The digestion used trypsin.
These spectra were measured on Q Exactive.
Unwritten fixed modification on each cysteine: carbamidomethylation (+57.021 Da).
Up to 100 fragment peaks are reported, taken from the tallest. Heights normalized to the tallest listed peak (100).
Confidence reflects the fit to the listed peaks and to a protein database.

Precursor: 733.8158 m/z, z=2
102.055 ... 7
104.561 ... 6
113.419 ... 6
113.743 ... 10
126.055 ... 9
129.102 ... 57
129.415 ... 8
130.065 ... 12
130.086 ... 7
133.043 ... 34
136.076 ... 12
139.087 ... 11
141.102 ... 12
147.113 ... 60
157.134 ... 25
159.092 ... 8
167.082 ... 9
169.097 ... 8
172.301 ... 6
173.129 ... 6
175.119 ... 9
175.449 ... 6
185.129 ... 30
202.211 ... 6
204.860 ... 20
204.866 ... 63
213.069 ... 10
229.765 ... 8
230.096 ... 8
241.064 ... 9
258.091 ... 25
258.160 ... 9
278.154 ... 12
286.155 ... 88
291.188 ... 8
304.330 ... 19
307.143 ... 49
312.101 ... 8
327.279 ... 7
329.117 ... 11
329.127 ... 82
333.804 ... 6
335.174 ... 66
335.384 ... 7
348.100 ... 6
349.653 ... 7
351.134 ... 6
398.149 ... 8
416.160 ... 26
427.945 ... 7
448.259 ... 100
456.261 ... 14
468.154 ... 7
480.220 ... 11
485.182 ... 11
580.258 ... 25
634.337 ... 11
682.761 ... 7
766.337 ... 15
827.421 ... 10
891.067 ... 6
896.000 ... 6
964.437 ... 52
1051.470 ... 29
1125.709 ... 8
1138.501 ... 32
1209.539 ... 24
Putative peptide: CPASSPTWCICK - 0.99
Chemical formula: C61H95N17O19S3
Mass error: +1.2 ppm
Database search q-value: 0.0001
Measured neutral mass: 1465.617 Da
Assignments: 129.102 [y_1-H2O], 130.086 [y_1-NH3], 133.043 [a_1], 147.113 [y_1], 159.092 [W immonium], 230.096 [a_2], 258.091 [b_2], 307.143 [y_2], 329.127 [b_3], 398.149 [b_4-H2O], 416.160 [b_4], 485.182 [b_5-H2O], 580.258 [y_4], 766.337 [y_5], 964.437 [y_7], 1051.470 [y_8], 1138.501 [y_9], 1209.539 [y_10]